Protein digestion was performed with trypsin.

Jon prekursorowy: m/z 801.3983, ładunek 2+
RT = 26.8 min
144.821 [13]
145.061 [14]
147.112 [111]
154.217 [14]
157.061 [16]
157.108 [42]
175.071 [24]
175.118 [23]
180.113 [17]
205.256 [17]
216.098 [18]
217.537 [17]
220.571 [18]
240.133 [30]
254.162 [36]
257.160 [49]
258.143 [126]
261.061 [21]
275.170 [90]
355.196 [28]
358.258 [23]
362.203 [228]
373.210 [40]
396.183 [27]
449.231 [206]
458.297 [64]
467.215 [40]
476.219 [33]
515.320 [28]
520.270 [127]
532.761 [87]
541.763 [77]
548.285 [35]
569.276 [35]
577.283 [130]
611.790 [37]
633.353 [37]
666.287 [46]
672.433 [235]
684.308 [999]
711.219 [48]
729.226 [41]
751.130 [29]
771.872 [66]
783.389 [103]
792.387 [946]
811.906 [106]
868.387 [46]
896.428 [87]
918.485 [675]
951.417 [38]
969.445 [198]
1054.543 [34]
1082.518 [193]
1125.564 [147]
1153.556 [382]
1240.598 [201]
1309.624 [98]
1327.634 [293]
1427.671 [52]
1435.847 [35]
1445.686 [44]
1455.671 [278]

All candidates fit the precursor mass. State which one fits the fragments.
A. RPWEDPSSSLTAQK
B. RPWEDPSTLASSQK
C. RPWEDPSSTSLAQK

B (RPWEDPSTLASSQK). Counting the matched b and y ions gives 10 for A, 20 for B and 10 for C.

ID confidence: 99%
Fragment annotation: b(5)+ 684.308 | p-H2O++ 792.387 | y(9)+ 918.485 | b(10)+ 1153.556 | b(12)+ 1327.634 | b(13)+ 1455.671 | y(3)+ 362.203 | y(4)+ 449.231 | b(11)+ 1240.598 | b(8)+ 969.445 | b(9)+ 1082.518 | a(10)+ 1125.564 | b(10)++ 577.283 | y(5)+ 520.270 | y(2)-NH3+ 258.143 | y(1)+ 147.112 | b(12)-H2O+ 1309.624 | y(2)+ 275.170 | b(9)-H2O++ 532.761 | b(9)++ 541.763 | y(13)-H2O+ 1427.671 | y(2)-H2O+ 257.160 | b(5)-H2O+ 666.287 | b(7)+ 868.387 | y(13)+ 1445.686 | b(8)-H2O+ 951.417 | y(6)+ 633.353 | b(11)-H2O++ 611.790 | b(2)+ 254.162 | b(4)+ 569.276 | b(8)-H2O++ 476.219 | SS internal 175.071 | SQ internal 216.098 | SS-H2O internal 157.061